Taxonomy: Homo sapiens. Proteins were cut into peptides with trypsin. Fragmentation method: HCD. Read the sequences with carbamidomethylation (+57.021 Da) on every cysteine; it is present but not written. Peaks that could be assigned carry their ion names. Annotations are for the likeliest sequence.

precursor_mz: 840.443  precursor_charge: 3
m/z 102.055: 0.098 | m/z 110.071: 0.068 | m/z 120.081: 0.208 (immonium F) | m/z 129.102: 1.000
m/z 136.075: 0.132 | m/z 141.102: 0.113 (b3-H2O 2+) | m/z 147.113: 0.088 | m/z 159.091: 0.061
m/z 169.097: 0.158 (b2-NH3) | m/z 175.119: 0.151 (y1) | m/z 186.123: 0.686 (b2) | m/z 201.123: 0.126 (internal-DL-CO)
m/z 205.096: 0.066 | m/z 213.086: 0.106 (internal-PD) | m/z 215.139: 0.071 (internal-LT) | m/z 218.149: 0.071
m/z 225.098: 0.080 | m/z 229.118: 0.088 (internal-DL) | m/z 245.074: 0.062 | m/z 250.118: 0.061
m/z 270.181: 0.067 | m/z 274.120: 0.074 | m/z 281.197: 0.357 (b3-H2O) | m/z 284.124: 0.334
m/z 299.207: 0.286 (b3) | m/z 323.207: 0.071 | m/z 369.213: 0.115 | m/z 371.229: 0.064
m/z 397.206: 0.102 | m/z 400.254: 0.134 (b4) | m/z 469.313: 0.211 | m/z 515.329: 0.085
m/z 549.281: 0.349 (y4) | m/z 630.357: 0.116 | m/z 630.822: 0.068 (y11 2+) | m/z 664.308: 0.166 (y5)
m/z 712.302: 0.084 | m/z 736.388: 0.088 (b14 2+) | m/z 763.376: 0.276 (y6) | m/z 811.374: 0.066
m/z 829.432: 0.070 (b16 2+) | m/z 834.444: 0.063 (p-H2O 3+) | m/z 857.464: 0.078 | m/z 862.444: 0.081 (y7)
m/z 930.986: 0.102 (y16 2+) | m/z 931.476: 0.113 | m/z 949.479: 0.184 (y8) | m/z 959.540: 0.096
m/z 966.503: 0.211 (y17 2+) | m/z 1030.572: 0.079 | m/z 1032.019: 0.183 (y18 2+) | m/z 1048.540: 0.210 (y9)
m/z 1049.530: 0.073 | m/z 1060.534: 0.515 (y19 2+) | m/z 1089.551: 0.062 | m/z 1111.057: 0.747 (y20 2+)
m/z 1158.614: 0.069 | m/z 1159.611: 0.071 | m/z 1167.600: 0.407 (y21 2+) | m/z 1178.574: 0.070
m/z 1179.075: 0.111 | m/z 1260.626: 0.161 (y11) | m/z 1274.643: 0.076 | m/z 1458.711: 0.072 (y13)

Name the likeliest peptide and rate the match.
1. GKLTGMAFRVPTPDVSVVDLTCR: 0.99

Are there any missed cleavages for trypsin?
The count is 2, after K2 and R9.

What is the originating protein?
Glyceraldehyde-3-phosphate dehydrogenase, testis-specific (GAPDHS, O14556), residues 298 to 320.

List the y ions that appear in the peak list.
y1, y4, y5, y6, y7, y8, y9, y11, y13, y16, y17, y18, y19, y20 and y21.

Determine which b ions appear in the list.
b2, b3, b4, b14 and b16.